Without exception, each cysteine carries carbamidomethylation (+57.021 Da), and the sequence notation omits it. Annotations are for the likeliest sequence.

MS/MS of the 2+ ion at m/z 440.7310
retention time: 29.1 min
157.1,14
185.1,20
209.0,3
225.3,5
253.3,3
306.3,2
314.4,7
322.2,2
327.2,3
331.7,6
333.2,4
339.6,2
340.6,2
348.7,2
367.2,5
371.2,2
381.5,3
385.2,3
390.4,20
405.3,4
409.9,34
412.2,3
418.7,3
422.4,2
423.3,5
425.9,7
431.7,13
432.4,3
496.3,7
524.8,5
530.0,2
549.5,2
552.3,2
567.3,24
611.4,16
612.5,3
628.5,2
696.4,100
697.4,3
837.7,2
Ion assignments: [(333.2, "y2"), (496.3, "y3"), (567.3, "y4"), (696.4, "y5"), (405.3, "y6++"), (185.1, "b2"), (314.4, "b3"), (385.2, "b4"), (367.2, "b4-H2O"), (157.1, "a2"), (431.7, "precursor-H2O++"), (697.4, "y5 iso1")]
Best match: ALEAYWK (99%)
Mods: none
Formula: C43H61N9O11
Bond coverage: 5 of 6
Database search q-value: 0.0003
Protein match: 5-methyltetrahydropteroyltriglutamate--homocysteine methyltransferase (metE, P80877)
Taxon: Bacillus subtilis
Residues whose order the peaks leave open: W6-K7

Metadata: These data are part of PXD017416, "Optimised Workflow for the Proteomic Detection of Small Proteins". The sample material stems from Bacillus subtilis subsp. subtilis str. 168. The sample: strain: 168 trp+; material: cells (intracellular proteins); extract: Lys-C digest; method: LTQ Orbitrap Elite, CID. Which fragmentation method? CID. MS2 resolution: low (0.5 m/z tolerance).